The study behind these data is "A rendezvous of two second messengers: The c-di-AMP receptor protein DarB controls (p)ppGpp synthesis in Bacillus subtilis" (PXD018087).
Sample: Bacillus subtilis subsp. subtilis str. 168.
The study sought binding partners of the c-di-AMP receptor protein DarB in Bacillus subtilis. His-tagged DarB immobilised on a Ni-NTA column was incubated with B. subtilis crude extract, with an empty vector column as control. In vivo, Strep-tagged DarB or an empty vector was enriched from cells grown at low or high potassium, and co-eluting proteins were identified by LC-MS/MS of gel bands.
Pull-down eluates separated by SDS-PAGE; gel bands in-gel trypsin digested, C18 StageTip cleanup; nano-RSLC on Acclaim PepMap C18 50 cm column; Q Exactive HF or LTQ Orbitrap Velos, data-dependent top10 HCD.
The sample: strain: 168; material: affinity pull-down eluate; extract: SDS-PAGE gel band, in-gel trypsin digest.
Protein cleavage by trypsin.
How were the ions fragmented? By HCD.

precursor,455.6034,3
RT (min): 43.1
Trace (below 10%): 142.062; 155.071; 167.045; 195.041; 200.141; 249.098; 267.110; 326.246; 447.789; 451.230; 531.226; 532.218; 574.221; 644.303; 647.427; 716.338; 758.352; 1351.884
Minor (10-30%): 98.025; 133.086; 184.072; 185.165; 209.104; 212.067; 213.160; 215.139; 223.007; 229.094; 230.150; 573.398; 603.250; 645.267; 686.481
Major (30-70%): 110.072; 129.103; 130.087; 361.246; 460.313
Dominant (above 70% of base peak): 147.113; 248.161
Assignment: NNLEHALLVLTK
Reliability: 99%
Molecular formula: C61H105N17O18
Calculated monoisotopic mass: 1363.7823 Da
Intensity explained: 73%
From protein: Cyclic di-AMP receptor B (darB, O31698)
Location: 31-42
Precursor neutral mass: 1363.788 Da
Termini: one end was not made by the enzyme
Annotated peaks: y1 at 147.113 | y2 at 248.161 | y3 at 361.246 | y4 at 460.313 | y5 at 573.398 | y6 at 686.481 | y8^2 at 447.789 | b2 at 229.094 | y1-H2O at 129.103 | y1-NH3 at 130.087 | y2-H2O at 230.150 | b2-NH3 at 212.067 | int(LV-CO) at 185.165 | int(HA) at 209.104 | int(LV) at 213.160 | int(LT) at 215.139 | int(EH-H2O) at 249.098 | int(EH) at 267.110 | int(LLV) at 326.246 | int(LEHA) at 451.230 | H immonium at 110.072